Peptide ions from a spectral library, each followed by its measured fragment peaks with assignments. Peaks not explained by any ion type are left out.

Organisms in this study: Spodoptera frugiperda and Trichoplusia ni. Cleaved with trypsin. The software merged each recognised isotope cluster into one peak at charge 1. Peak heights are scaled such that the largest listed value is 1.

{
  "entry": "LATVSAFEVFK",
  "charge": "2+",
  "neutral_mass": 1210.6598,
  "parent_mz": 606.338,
  "peaks": {"120.081": [0.429, "immonium F"], "129.102": [0.285, "y1-H2O"], "130.086": [0.169, "y1-NH3"], "147.113": [0.330, "y1"], "157.134": [0.720, "a2"], "173.093": [0.109, "internal AT"], "173.128": [1.000, "internal TV-CO"], "183.113": [0.197, "internal TV-H2O"], "185.128": [0.684, "b2"], "191.118": [0.066, "internal AF-CO"], "201.123": [0.410, "internal TV"], "219.113": [0.097, "internal AF"], "229.118": [0.441, "internal EV"], "268.165": [0.473, "b3-H2O"], "276.170": [0.066, "y2-H2O"], "277.118": [0.268, "internal FE"], "286.176": [0.262, "b3"], "294.181": [0.513, "y2"], "306.144": [0.147, "internal SAF"], "348.155": [0.125, "internal AFE"], "359.190": [0.060, "internal ATVS"], "367.234": [0.048, "b4-H2O"], "376.187": [0.163, "internal FEV"], "393.250": [0.248, "y3"], "435.187": [0.331, "internal SAFE"], "447.223": [0.052, "internal AFEV"], "522.294": [0.137, "y4"], "669.361": [0.195, "y5"], "740.397": [0.163, "y6"], "827.429": [0.770, "y7"], "926.498": [0.158, "y8"], "1027.546": [0.162, "y9"], "1098.580": [0.074, "y10"]}
}
Match confidence: 0.99

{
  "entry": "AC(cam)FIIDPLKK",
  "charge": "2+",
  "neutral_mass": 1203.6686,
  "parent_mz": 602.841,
  "peaks": {"120.081": [1.000, "immonium F"], "129.102": [0.346, "y1-H2O"], "130.086": [0.101, "y1-NH3"], "133.043": [0.067, "immonium C(cam)"], "147.113": [0.157, "y1"], "204.080": [0.100, "a2"], "232.075": [0.287, "b2"], "275.208": [0.095, "y2"], "326.172": [0.064, "internal IDP"], "339.238": [0.099, "internal PLK"], "379.144": [0.099, "b3"], "485.345": [0.345, "y4"], "713.457": [0.107, "y6"], "826.540": [0.061, "y7"], "973.608": [0.137, "y8"]}
}
Match confidence: 0.99

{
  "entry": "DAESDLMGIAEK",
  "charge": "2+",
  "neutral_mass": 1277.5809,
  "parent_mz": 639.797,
  "peaks": {"129.102": [0.218, "y1-H2O"], "130.086": [0.153, "y1-NH3"], "143.118": [0.056, "internal GI-CO"], "147.113": [0.295, "y1"], "159.076": [1.000, "a2"], "171.113": [0.061, "internal GI"], "173.092": [0.062, "internal AE-CO"], "187.071": [0.676, "b2"], "201.087": [0.125, "internal AE"], "203.066": [0.065, "internal SD"], "242.150": [0.060, "internal GIA"], "258.145": [0.126, "y2-H2O"], "276.156": [0.115, "y2"], "302.153": [0.052, "internal LMG"], "314.098": [0.054, "internal ESD-H2O"], "316.113": [0.137, "b3"], "316.150": [0.060, "internal SDL"], "332.108": [0.044, "internal ESD"], "347.192": [0.382, "y3"], "417.180": [0.055, "internal DLMG"], "460.276": [0.063, "y4"], "517.298": [0.334, "y5"], "648.338": [0.239, "y6"], "761.422": [0.139, "y7"], "963.480": [0.208, "y9"], "1092.521": [0.060, "y10"]}
}
Match confidence: 0.99